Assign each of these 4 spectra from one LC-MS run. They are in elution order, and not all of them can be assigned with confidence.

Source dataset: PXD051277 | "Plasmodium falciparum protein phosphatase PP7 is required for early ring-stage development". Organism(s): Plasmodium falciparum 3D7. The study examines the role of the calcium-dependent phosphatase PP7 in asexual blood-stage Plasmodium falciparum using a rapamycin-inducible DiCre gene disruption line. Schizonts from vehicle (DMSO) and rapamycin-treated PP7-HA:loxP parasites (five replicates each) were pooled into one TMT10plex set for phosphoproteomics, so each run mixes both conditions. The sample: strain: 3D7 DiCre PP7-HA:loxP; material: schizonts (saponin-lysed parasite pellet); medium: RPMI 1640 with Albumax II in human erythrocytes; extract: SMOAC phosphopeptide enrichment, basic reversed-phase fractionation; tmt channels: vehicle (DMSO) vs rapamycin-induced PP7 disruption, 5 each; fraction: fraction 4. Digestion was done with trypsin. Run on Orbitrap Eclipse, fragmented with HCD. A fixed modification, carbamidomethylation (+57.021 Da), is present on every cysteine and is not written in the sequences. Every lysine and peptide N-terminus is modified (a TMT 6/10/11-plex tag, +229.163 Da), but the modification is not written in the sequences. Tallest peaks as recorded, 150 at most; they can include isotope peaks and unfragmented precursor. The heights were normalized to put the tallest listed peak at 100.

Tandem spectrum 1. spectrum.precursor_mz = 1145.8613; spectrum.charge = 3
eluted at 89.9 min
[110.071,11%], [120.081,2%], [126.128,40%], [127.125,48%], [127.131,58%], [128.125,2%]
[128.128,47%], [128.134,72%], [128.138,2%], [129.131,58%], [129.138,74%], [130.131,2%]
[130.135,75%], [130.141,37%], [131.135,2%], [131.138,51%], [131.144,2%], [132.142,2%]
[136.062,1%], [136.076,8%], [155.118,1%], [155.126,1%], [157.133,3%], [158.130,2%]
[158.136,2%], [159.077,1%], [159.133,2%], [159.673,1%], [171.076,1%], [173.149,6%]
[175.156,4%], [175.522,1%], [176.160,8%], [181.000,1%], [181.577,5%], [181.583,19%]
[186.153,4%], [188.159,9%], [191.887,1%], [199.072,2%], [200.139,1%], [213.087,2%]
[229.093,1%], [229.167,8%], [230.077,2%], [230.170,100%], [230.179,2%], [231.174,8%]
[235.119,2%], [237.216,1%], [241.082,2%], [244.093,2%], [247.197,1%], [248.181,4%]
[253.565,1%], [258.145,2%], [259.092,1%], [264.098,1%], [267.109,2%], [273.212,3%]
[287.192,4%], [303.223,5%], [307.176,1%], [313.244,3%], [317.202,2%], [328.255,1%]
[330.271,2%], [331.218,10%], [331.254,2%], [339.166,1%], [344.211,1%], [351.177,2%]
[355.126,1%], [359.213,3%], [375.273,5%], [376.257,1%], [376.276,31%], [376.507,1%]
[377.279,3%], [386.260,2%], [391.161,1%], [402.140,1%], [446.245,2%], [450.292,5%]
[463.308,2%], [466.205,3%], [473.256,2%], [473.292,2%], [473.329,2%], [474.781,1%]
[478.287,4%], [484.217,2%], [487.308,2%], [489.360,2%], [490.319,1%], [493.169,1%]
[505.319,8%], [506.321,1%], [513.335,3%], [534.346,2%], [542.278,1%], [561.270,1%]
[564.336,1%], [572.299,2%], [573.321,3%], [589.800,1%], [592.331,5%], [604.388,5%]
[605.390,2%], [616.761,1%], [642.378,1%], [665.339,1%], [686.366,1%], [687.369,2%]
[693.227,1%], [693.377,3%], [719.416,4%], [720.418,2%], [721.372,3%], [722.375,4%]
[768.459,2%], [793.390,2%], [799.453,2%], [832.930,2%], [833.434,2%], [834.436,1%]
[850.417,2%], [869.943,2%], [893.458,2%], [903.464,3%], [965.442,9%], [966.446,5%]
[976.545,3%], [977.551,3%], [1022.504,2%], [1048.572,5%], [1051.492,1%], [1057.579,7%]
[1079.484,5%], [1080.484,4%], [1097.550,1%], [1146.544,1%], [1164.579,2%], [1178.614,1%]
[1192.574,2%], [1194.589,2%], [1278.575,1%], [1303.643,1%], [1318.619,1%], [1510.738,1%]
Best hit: TFNEEDNIKDT[Phospho]YN[Deamidated]NYNSDDVEK (confidence 20%) / TFNEEDNIKDT[Phospho]YNN[Deamidated]YNSDDVEK (confidence 20%) / TFNEEDNIKDT[Phospho]YNNYN[Deamidated]SDDVEK (confidence 20%) / TFNEEDNIKDTYNNYNS[Phospho]DDVEK at M+1 (confidence 20%)
Labelled peaks for the first candidate: 120.08 = Imm-F, 126.13 = tag reporter, 127.13 = tag reporter, 127.13 = tag reporter, 128.13 = tag reporter, 128.13 = tag reporter, 128.13 = tag reporter, 128.14 = tag reporter, 129.13 = tag reporter, 129.14 = tag reporter, 130.13 = tag reporter, 130.14 = tag reporter, 130.14 = tag reporter, 131.14 = tag reporter, 131.14 = tag reporter, 131.14 = tag reporter, 132.14 = tag reporter 13C, 136.08 = Imm-Y, 230.17 = whole tag, 231.17 = whole tag 13C, 303.22 = a1, 331.22 = b1, 376.28 = y1, 377.28 = y1 13C, 391.16 = int. FNE, 450.29 = a2, 478.29 = b2, 487.31 = y2-H2O, 505.32 = y2, 506.32 = y2 13C, 564.34 = a3, 592.33 = b3, 604.39 = y3, 605.39 = y3 13C, 693.38 = a4, 719.42 = y4, 720.42 = y4 13C, 721.37 = b4, 832.93 = b10^2+, 833.43 = b10^2+ 13C, 850.42 = b5, 903.46 = y6-H2O, 965.44 = b6, 966.45 = b6 13C, 1051.49 = a7, 1079.48 = b7, 1080.48 = b7 13C, 1164.58 = a8, 1192.57 = b8

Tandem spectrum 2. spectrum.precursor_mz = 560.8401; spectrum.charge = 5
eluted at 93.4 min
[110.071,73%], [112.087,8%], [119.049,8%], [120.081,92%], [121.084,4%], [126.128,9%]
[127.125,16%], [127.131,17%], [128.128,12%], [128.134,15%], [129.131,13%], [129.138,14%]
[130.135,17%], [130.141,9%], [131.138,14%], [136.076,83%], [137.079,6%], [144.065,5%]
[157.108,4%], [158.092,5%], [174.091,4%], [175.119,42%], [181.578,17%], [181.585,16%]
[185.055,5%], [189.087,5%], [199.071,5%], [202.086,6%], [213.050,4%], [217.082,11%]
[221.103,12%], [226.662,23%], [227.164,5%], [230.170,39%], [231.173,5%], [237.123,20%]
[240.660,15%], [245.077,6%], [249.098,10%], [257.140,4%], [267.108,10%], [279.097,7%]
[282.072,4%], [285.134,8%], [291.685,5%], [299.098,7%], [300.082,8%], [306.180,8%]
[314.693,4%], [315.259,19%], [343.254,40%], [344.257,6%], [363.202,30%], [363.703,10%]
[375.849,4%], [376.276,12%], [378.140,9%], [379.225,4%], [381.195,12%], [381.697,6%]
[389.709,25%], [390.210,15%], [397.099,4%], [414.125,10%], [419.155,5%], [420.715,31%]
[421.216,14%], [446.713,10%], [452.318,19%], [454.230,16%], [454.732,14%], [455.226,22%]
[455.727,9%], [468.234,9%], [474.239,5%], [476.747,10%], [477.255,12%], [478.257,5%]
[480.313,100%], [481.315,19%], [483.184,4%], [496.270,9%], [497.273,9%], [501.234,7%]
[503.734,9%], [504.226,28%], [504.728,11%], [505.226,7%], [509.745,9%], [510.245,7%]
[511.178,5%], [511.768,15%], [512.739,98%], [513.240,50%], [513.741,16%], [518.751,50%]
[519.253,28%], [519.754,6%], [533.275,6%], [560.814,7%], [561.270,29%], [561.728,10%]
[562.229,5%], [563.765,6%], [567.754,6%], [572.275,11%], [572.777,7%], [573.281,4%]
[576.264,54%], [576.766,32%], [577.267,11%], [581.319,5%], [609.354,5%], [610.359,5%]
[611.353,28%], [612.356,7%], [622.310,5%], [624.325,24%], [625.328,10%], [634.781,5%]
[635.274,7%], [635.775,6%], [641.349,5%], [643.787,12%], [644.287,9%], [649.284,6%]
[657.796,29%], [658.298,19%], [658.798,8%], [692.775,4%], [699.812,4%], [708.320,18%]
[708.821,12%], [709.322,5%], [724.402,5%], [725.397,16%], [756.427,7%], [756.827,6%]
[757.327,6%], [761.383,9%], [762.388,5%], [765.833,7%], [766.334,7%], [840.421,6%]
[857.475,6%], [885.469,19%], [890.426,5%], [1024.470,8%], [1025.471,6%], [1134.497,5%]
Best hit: LHMNDS[Phospho]DFDTYDEEHFYRR at M+1 (confidence 99%)
Labelled peaks: 110.07 = Imm-H, 112.09 = Imm-R-NH3, 120.08 = Imm-F, 121.08 = Imm-F 13C, 126.13 = tag reporter, 127.13 = tag reporter, 127.13 = tag reporter, 128.13 = tag reporter, 128.13 = tag reporter, 129.13 = tag reporter, 129.14 = tag reporter, 130.14 = tag reporter, 130.14 = tag reporter, 131.14 = tag reporter, 136.08 = Imm-Y, 137.08 = Imm-Y 13C, 157.11 = y1-H2O, 158.09 = y1-NH3, 175.12 = y1, 189.09 = int. DT-CO, 199.07 = int. DT-H2O, 217.08 = int. DT, 230.17 = whole tag, 231.17 = whole tag 13C, 240.66 = b2^2+, 245.08 = int. DE, 249.10 = int. EH-H2O, 257.14 = int. HF-CO, 267.11 = int. EH, 279.10 = int. YD, 285.13 = int. HF, 306.18 = b3^2+, 315.26 = a1, 343.25 = b1, 344.26 = b1 13C, 363.20 = b4^2+, 363.70 = b4^2+ 13C, 381.20 = y5-NH3^2+, 381.70 = y5-NH3^2+ 13C, 389.71 = y5^2+, 390.21 = y5^2+ 13C, 420.72 = b5^2+, 421.22 = b5^2+ 13C, 452.32 = a2, 454.23 = y6^2+, 454.73 = y6^2+ 13C, 455.23 = b6-H3PO4^2+, 455.73 = b6-H3PO4^2+ 13C, 477.26 = y3-NH3, 478.26 = y3-NH3 13C, 480.31 = b2, 481.32 = b2 13C, 509.75 = y7-H2O^2+, 510.25 = y7-H2O^2+ 13C, 511.18 = int. DEEH, 512.74 = b7-H3PO4^2+, 513.24 = b7-H3PO4^2+ 13C, 513.74 = b7-H3PO4^2+ 13C2, 518.75 = y7^2+, 519.25 = y7^2+ 13C, 519.75 = y7^2+ 13C2, 567.75 = y8-NH3^2+, 576.26 = y8^2+, 576.77 = y8^2+ 13C, 577.27 = y8^2+ 13C2, 611.35 = b3, 612.36 = b3 13C, 624.33 = y4-NH3, 625.33 = y4-NH3 13C, 641.35 = y4, 643.79 = b9-H3PO4^2+, 644.29 = b9-H3PO4^2+ 13C, 649.28 = y9-NH3^2+, 657.80 = y9^2+, 658.30 = y9^2+ 13C, 658.80 = y9^2+ 13C2, 692.78 = b9^2+, 699.81 = y10-NH3^2+, 708.32 = y10^2+, 708.82 = y10^2+ 13C, 709.32 = y10^2+ 13C2, 725.40 = b4, 756.83 = y11-H2O^2+, 757.33 = y11-H2O^2+ 13C, 761.38 = y5-NH3, 762.39 = y5-NH3 13C, 765.83 = y11^2+, 766.33 = y11^2+ 13C, 840.42 = b5, 890.43 = y6-NH3, 1024.47 = b7-H3PO4, 1025.47 = b7-H3PO4 13C, 1134.50 = y8-NH3

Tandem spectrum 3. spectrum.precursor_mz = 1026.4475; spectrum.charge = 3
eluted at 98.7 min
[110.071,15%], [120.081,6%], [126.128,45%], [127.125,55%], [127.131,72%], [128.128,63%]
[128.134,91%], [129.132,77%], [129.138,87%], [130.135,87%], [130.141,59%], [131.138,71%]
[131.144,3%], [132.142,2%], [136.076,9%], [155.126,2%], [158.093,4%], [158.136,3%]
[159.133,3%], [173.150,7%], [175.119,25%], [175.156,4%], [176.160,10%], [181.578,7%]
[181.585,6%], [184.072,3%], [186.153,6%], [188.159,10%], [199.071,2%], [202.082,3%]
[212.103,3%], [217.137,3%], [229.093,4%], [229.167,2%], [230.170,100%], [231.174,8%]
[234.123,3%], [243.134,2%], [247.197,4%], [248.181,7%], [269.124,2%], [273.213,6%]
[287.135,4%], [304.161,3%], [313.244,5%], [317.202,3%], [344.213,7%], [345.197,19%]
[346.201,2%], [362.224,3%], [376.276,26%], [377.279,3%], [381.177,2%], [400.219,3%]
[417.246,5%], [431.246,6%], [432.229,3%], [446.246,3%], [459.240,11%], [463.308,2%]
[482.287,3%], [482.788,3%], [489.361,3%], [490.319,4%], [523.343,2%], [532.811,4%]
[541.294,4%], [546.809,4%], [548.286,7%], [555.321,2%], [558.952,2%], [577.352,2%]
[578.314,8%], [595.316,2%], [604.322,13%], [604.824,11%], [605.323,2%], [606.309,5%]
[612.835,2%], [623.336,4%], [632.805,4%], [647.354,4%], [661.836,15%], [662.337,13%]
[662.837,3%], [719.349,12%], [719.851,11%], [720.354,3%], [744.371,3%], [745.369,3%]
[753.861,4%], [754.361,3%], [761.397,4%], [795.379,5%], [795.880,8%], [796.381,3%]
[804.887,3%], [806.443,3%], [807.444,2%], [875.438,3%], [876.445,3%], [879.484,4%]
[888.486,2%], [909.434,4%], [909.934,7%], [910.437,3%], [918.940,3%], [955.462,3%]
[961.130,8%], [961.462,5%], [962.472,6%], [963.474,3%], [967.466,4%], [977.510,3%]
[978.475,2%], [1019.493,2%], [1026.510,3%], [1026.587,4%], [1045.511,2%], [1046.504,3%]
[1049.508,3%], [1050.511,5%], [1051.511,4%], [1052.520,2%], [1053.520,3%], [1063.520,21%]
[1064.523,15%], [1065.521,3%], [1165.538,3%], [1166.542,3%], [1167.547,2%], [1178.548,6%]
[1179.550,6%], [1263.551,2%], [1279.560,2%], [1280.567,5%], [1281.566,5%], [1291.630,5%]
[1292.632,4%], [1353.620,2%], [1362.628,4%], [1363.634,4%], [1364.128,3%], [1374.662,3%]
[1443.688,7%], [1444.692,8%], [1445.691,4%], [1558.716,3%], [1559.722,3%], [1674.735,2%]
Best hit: DNFKEDDDS[Phospho]T[Phospho]LDTSNNVMLER at M+1 (confidence 99%)
Labelled peaks: 120.08 = Imm-F, 126.13 = tag reporter, 127.13 = tag reporter, 127.13 = tag reporter, 128.13 = tag reporter, 128.13 = tag reporter, 129.13 = tag reporter, 129.14 = tag reporter, 130.14 = tag reporter, 130.14 = tag reporter, 131.14 = tag reporter, 131.14 = tag reporter, 132.14 = tag reporter 13C, 158.09 = y1-NH3, 175.12 = y1, 230.17 = whole tag, 231.17 = whole tag 13C, 287.14 = y2-NH3, 304.16 = y2, 317.20 = a1, 345.20 = b1, 346.20 = b1 13C, 400.22 = y3-NH3, 417.25 = y3, 431.25 = a2, 459.24 = b2, 482.29 = b4^2+, 482.79 = b4^2+ 13C, 546.81 = b5^2+, 548.29 = y4, 578.31 = a3, 595.32 = b6-H2O^2+, 604.32 = b6^2+, 604.82 = b6^2+ 13C, 605.32 = b6^2+ 13C2, 606.31 = b3, 647.35 = y5, 661.84 = b7^2+, 662.34 = b7^2+ 13C, 662.84 = b7^2+ 13C2, 719.35 = b8^2+, 719.85 = b8^2+ 13C, 720.35 = b8^2+ 13C2, 744.37 = y6-NH3, 745.37 = y6-NH3 13C, 753.86 = b9-H3PO4^2+, 754.36 = b9-H3PO4^2+ 13C, 761.40 = y6, 875.44 = y7, 876.45 = y7 13C, 962.47 = y8, 963.47 = y8 13C, 1045.51 = y9-H2O, 1063.52 = y9, 1064.52 = y9 13C, 1065.52 = y9 13C2, 1178.55 = y10, 1179.55 = y10 13C, 1281.57 = b18-H3PO4^2+, 1291.63 = y11, 1292.63 = y11 13C, 1374.66 = y12-H3PO4

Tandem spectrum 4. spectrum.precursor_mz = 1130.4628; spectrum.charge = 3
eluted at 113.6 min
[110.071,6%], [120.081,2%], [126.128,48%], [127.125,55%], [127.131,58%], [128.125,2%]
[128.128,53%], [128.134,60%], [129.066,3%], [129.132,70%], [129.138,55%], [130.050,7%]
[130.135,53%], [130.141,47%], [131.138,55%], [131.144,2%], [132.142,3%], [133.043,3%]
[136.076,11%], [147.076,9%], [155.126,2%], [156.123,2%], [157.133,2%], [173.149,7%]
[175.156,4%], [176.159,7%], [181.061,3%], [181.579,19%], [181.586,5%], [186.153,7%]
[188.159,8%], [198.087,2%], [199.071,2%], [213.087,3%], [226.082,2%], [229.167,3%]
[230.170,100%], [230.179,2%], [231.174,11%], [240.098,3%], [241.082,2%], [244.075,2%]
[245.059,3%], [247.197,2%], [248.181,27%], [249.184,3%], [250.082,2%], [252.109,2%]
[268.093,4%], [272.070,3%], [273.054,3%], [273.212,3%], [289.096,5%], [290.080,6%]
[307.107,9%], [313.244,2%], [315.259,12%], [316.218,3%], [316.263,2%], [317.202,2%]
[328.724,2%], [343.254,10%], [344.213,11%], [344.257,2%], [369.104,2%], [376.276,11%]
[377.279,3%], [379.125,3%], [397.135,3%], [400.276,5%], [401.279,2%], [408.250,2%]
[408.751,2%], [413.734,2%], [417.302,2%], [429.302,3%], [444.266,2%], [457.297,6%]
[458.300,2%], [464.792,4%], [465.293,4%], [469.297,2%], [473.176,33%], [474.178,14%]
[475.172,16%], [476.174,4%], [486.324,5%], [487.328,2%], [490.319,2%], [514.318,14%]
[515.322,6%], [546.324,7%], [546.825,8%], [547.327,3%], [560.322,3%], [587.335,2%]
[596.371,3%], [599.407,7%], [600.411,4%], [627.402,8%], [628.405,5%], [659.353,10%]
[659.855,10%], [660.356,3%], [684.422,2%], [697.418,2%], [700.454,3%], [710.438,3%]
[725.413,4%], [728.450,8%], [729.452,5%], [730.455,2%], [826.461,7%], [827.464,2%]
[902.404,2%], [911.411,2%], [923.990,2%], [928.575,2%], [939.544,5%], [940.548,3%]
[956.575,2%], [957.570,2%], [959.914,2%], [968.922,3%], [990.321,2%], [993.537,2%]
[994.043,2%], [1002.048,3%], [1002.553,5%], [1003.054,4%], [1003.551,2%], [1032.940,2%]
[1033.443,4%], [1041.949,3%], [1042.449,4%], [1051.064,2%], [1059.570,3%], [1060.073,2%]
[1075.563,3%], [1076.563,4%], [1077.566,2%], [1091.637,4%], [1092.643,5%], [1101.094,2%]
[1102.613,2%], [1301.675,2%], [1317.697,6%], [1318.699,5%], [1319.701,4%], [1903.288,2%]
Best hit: NIRETLYM[Oxidation]DVNKDNT[Phospho]ES[Phospho]S[Phospho]EECQ (confidence 75%)
Labelled peaks: 126.13 = tag reporter, 127.13 = tag reporter, 127.13 = tag reporter, 128.13 = tag reporter, 128.13 = tag reporter, 128.13 = tag reporter, 129.07 = y1-H2O, 129.13 = tag reporter, 129.14 = tag reporter, 130.14 = tag reporter, 130.14 = tag reporter, 131.14 = tag reporter, 131.14 = tag reporter, 132.14 = tag reporter 13C, 133.04 = Imm-C(cam), 136.08 = Imm-Y, 147.08 = y1, 230.17 = whole tag, 231.17 = whole tag 13C, 289.10 = y2-H2O, 290.08 = y2-NH3, 307.11 = y2, 316.22 = a1, 344.21 = b1, 413.73 = b5-NH3^2+, 429.30 = a2, 457.30 = b2, 458.30 = b2 13C, 560.32 = b7^2+, 596.37 = b3-NH3, 725.41 = b4-NH3, 826.46 = b5-NH3, 827.46 = b5-NH3 13C, 928.58 = a6, 939.54 = b6-NH3, 940.55 = b6-NH3 13C, 956.58 = b6, 957.57 = b6 13C, 1102.61 = b7-NH3, 1317.70 = b9-CH4SO, 1318.70 = b9-CH4SO 13C, 1319.70 = b9-CH4SO 13C2